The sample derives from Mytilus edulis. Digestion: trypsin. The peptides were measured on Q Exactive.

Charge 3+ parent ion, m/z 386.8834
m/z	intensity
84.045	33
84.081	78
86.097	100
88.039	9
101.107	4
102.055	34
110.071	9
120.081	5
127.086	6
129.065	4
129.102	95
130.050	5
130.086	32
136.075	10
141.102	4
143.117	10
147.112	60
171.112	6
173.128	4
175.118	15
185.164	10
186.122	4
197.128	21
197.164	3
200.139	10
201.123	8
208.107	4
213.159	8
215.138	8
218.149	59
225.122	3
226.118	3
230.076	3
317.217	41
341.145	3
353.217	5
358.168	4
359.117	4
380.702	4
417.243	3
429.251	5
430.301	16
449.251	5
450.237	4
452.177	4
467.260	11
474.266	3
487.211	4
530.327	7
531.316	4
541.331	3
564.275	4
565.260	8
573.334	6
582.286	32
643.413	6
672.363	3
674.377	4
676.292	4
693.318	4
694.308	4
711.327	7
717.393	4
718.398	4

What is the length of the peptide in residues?
Residue count: 10.

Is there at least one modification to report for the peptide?
No.

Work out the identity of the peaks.
86.097 L/I immonium; 129.102 y(1)-H2O; 84.081 K-NH3 immonium; 147.112 y(1); 218.149 y(2); 317.217 y(3); 102.055 a(1); 84.045 E-H2O immonium; 130.086 y(1)-NH3; 582.286 b(5)-H2O; 430.301 y(4); 467.260 b(4)-H2O; 200.139 y(2)-H2O; 143.117 int VA-CO; 185.164 int IV-CO; 88.039 D immonium; 213.159 int IV; 215.138 a(2); 201.123 y(2)-NH3; 711.327 b(6)-H2O; 171.112 int VA; 353.217 b(3)-H2O; 487.211 int KNDE; 358.168 int KND; 101.107 K immonium; 359.117 int NDE; 225.122 b(2)-H2O; 541.331 y(5)-H2O; 230.076 int ND

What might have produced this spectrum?
ELKNDEIVAK - very strong

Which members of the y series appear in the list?
y1, y2, y3 and y4.

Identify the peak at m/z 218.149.
m/z 218.149 is identified as y(2), representing the last 2 residues (AK), charge 1+.

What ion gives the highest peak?
That peak, m/z 86.097, is L/I immonium: the immonium ion of leucine or isoleucine.